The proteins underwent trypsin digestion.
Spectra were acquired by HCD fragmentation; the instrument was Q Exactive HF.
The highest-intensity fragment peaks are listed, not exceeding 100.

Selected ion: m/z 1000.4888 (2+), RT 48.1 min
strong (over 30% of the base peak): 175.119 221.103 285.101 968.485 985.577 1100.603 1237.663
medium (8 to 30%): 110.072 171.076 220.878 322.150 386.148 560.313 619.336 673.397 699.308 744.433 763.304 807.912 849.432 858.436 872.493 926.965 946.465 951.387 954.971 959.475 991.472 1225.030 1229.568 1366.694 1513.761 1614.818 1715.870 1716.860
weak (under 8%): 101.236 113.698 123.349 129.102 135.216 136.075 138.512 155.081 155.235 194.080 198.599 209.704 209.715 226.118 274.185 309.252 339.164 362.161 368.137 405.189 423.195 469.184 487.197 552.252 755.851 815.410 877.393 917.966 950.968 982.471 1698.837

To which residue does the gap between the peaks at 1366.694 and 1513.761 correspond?
Observed difference: 147.067. Matching residue: phenylalanine (F). Residue mass: 147.068.

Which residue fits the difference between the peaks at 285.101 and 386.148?
The gap amounts to 101.047; the matching residue is threonine (T) at residue mass 101.048.

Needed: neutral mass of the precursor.
Subtract 1.00728 from the m/z and multiply the result by 2: 1998.963 Da.

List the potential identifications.
M[Oxidation]HTTFEHDIQALGTQVR [very strong]

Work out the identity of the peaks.
175.119 y1 | 274.185 y2 | 560.313 y5 | 673.397 y6 | 744.433 y7 | 872.493 y8 | 985.577 y9 | 1100.603 y10 | 1237.663 y11 | 619.336 y11++ | 1366.694 y12 | 1513.761 y13 | 1614.818 y14 | 807.912 y14++ | 1715.870 y15 | 858.436 y15++ | 926.965 y16++ | 285.101 b2 | 386.148 b3 | 487.197 b4 | 763.304 b6 | 1698.837 y15-NH3 | 849.432 y15-H2O++ | 917.966 y16-H2O++ | 221.103 b2-CH4SO | 322.150 b3-CH4SO | 368.137 b3-H2O | 423.195 b4-CH4SO | 469.184 b4-H2O | 699.308 b6-CH4SO | 951.387 b8-CH4SO | 968.485 prec-CH4SO++ | 991.472 prec-H2O++ | 110.072 imm. H | 1716.860 y15 isotope

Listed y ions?
y1, y2, y5, y6, y7, y8, y9, y10, y11, y12, y13, y14, y15 and y16.

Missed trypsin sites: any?
Zero.

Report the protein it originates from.
Spectrin beta chain, non-erythrocytic 1 (SPTBN1, Q01082), residues 1845 to 1861.

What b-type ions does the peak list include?
b2, b3, b4 and b6.